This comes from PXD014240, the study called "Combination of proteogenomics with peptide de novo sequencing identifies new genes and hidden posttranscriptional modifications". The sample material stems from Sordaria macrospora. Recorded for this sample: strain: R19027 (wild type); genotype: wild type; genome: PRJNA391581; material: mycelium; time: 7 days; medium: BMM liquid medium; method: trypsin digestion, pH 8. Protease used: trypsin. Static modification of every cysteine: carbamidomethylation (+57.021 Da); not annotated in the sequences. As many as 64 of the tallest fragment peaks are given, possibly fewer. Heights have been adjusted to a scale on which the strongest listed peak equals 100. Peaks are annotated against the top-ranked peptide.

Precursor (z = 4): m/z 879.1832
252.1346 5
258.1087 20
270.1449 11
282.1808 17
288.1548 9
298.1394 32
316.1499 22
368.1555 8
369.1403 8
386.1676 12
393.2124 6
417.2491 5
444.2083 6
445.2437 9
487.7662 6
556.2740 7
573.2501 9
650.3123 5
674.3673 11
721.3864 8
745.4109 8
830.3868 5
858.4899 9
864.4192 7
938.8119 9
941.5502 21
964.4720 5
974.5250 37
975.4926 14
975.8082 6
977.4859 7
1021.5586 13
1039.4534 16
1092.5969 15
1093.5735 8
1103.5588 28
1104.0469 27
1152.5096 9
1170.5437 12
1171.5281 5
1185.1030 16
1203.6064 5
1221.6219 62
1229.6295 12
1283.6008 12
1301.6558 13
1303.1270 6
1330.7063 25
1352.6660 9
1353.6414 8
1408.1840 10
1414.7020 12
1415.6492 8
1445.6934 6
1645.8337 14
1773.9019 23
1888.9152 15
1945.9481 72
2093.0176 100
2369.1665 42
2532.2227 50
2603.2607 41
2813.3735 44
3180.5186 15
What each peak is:
  674.3673 y5
  745.4109 y6
  858.4899 y7
  1021.5586 y8
  1092.5969 y9
  1330.7063 y11
  1645.8337 y14
  1773.9019 y15
  1888.9152 y16
  1945.9481 y17
  2093.0176 y18
  1103.5588 y19^2+
  2369.1665 y20
  2532.2227 y21
  2603.2607 y22
  2813.3735 y24
  316.1499 b3
  444.2083 b4
  573.2501 b5
  3180.5186 y27-H2O
  298.1394 b3-H2O
  964.4720 b9-H2O
  288.1548 a3
  258.1087 internal QE
  282.1808 internal PLA
  368.1555 internal QEQ-H2O
  386.1676 internal QEQ
  445.2437 internal PLAY
  721.3864 internal PLAYYL
Sequence: [Acetyl]-SSVQEQPLAYYLFGDQSLDTHAYLASHFRK
Reliability: 99%
Mods: acetylation on the N-terminus; Precursor mass error: +1.0 ppm; Explained intensity: 62%; Backbone bonds with an ion: 19 of 29; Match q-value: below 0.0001; Order not fixed by the main ion series: S1-V3, P7-L8, S17-D19, T20-H21, S26-K30